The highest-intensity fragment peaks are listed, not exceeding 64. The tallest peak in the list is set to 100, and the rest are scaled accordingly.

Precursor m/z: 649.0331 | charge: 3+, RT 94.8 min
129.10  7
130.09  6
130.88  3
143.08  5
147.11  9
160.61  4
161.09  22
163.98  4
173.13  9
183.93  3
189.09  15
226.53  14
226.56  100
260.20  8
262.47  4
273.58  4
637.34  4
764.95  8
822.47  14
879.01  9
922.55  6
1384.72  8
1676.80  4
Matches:
* TSLDTVEDRDLLTLLLK, 90%
Modifications: none
Formula: C85H149N21O30
Calculated monoisotopic mass: 1944.0779 Da
Matched intensity: 36%
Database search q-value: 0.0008
Neutral mass: 1944.077 Da
Identified fragments:
  147.11 y1
  260.20 y2
  764.95 y13++
  822.47 y14++
  879.01 y15++
  189.09 b2
  129.10 y1-H2O
  130.09 y1-NH3
  161.09 a2

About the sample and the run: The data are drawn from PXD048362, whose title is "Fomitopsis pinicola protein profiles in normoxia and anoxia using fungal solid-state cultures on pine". The sample was prepared from Fomitopsis pinicola. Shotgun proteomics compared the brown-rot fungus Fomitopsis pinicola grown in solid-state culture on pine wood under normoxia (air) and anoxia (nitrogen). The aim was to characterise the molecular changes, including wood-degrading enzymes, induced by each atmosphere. Protease: trypsin. Instrument for these spectra: Orbitrap Exploris 480.